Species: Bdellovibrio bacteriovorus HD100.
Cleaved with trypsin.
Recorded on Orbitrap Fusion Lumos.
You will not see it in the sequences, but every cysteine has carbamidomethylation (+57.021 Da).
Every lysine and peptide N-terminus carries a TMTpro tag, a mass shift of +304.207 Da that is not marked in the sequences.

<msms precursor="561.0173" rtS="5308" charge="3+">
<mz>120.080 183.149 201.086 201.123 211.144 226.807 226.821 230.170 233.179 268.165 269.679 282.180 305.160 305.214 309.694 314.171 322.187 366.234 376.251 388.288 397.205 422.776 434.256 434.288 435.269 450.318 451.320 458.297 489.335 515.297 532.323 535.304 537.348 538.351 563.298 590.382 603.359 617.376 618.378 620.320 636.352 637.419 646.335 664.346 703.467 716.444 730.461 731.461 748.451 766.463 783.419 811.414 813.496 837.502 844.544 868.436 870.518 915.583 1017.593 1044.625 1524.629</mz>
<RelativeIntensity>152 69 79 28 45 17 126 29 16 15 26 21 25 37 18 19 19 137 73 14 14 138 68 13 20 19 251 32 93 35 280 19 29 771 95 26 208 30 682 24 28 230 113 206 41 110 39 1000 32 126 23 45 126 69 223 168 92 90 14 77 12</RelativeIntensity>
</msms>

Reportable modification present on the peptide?
No.

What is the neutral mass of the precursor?
1680.030 Da. Working: subtract the proton mass 1.00728 from the m/z, then multiply by 3.

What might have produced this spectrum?
ALELLAEVSK - very high, 99%

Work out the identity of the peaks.
mz,ion
731.46,b4
538.35,y2
618.38,b3
451.32,y1
637.42,y3
844.54,b5
766.46,y4
489.34,b2
915.58,b6
201.09,internal-AE
1044.63,b7
376.25,b1
837.50,y5
703.47,a4
305.21,intact tag
748.45,y4-H2O
590.38,a3
269.68,y2²⁺
314.17,internal-LAE
434.29,y1-NH3
Likely co-fragmented peptide: EETFGPLAPLFR, charge 3, m/z 560.98; its peaks: y2 322.19, y3 435.27, y4 532.32, b2 563.30, y5 603.36, b3 664.35, y6 716.44, b4 811.41, y7 813.50, b5 868.44, y8 870.52, y9 1017.59